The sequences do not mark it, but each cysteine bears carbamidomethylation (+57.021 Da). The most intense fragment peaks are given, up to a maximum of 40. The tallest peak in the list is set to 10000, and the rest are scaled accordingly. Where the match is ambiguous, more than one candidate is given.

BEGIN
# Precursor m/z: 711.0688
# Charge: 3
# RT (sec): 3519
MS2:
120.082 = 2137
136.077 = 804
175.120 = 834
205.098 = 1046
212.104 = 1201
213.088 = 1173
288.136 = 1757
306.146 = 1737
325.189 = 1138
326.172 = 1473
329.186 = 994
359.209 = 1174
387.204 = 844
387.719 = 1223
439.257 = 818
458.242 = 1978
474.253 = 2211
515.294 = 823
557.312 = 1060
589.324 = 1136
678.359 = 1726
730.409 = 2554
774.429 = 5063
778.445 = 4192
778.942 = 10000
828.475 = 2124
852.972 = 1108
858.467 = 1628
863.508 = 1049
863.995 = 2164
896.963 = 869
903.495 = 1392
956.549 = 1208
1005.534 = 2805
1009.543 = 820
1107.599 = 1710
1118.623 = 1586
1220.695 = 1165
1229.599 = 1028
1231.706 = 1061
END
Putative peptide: FGTVAVPN(+0.98)ILLFQGAKPMAR (0.99)
Theoretical neutral mass: 2130.1660 Da; Precursor error: +8.7 ppm; Explained intensity: 59%; Backbone bonds with an ion: 12 of 19; Protein match: Thioredoxin domain-containing protein 15 (TXNDC15, Q96J42); Organism: Homo sapiens
What each peak is: imm F (120.082), y1 (175.120), b2 (205.098), int PN(+0.98) (213.088), b3-H2O (288.136), b3 (306.146), int PN(+0.98)I (326.172), int GTVA (329.186), b4-H2O (387.204), int PN(+0.98)IL (439.257), b5-H2O (458.242), y4 (474.253), b6-H2O (557.312), y7 (730.409), y14^2+ (778.942), y15^2+ (828.475), y8 (858.467), y16^2+ (863.995), y9 (1005.534), y10 (1118.623), y11 (1231.706)

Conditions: Species sampled: Homo sapiens. The peptides result from digestion with trypsin. The peptide ions were fragmented by HCD.